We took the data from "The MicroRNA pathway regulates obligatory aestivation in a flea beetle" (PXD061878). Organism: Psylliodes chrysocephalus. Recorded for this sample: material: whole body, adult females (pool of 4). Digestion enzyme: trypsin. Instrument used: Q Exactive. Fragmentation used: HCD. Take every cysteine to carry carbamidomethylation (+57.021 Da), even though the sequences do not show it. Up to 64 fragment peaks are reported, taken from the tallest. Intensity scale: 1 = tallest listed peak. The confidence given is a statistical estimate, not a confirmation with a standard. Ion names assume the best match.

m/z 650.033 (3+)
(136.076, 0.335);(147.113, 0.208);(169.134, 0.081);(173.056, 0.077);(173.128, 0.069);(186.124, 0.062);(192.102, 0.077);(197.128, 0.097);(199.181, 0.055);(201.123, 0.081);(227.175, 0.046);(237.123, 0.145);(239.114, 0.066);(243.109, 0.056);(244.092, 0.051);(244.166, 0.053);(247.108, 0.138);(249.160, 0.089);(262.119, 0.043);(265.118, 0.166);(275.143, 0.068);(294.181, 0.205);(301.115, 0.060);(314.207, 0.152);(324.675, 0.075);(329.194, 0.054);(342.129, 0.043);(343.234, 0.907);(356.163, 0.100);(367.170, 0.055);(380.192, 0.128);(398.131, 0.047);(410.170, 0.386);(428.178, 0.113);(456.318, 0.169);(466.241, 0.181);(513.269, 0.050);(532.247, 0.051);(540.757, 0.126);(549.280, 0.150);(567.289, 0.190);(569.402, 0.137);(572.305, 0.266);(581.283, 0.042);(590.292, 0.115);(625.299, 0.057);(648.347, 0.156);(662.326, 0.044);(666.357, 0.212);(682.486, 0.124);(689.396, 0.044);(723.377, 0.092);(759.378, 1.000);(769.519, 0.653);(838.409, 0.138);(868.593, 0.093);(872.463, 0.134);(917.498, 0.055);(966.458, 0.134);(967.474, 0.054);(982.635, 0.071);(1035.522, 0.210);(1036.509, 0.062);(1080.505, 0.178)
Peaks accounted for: 147.113 [y1], 343.234 [y3], 456.318 [y4], 569.402 [y5], 682.486 [y6], 769.519 [y7], 868.593 [y8], 982.635 [y9], 239.114 [b2], 367.170 [b3], 466.241 [b4], 567.289 [b5], 666.357 [b6], 723.377 [b7], 838.409 [b8], 966.458 [b9], 1080.505 [b10], 540.757 [b10^2+], 590.292 [b11^2+], 549.280 [b5-H2O], 275.143 [b5-H2O^2+], 648.347 [b6-H2O], 324.675 [b6-H2O^2+], 532.247 [b10-NH3^2+], 581.283 [b11-H2O^2+], 625.299 [b12-NH3^2+], 169.134 [int(PV-CO)], 173.056 [int(GD)], 173.128 [int(VT-CO)], 197.128 [int(PV)], 199.181 [int(II-CO)], 201.123 [int(VT)], 227.175 [int(II)], 243.109 [int(QN)], 244.092 [int(DQ)], 301.115 [int(GDQ)], 314.207 [int(SII)]
ID: HTQVTVGDQNVSIIIPVK [almost certain, 99%]
PTMs: none
Calculated monoisotopic mass: 1947.0789 Da
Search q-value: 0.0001
Protein's organism: Psylliodes chrysocephalus
Residues whose order the peaks leave open: H1-T2, P16-V17
Likely co-fragmented peptide: YTYLPFGEGPR, charge 2, m/z 650.32; its peaks: 265.118 [b2], 329.194 [y3], 662.326 [y6], 759.378 [y7], 872.463 [y8], 1035.522 [y9]